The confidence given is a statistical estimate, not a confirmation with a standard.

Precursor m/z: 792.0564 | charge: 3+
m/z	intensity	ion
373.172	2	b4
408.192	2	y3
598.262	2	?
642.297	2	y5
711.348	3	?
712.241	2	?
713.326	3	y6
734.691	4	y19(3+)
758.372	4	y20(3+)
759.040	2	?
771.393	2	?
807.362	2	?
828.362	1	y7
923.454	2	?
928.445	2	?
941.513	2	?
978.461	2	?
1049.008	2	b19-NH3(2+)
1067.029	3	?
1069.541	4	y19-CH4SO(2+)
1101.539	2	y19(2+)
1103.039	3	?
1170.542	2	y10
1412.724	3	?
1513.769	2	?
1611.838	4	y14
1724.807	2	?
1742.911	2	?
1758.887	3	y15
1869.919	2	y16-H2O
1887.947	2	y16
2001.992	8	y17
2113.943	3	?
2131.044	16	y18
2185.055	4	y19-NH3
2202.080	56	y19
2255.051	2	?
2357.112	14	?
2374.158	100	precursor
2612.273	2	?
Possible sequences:
#1 TAAENEFVTLKKDVDAAYM[+15.9949]NK 0.95
Mods: oxidation on M19 | Calculated monoisotopic mass: 2373.1522 Da | Precursor mass error: -2.0 ppm | Matched intensity: 80% | Bond coverage: 12 of 20 | Observed mass: 2373.147 Da | Order not fixed by the main ion series: V8-K11, K12-V14, A17-Y18, M19-K21

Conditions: Organism(s): Homo sapiens. The sample: material: esophageal biopsy. Digestion protease: trypsin. Mass spectrometer used: timsTOF Pro 2.